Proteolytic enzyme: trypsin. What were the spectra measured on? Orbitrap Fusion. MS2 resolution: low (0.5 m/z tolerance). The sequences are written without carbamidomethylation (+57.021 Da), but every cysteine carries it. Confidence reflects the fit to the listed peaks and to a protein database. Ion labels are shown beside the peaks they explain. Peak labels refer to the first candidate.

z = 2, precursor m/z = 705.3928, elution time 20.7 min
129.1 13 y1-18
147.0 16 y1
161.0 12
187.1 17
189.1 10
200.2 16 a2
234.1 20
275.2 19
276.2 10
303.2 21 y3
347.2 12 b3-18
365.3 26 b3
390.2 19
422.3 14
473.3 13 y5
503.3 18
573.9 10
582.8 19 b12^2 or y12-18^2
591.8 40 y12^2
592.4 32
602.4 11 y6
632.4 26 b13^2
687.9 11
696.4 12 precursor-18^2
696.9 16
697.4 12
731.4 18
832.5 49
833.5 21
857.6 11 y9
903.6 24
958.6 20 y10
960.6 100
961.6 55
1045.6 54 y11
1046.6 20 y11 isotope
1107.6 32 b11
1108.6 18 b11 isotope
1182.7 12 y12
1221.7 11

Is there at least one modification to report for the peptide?
No, none.

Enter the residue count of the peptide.
It contains 14 residues.

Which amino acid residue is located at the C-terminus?
K (lysine).

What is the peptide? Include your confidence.
NLHSTAALEGLGVK
ID confidence: near certain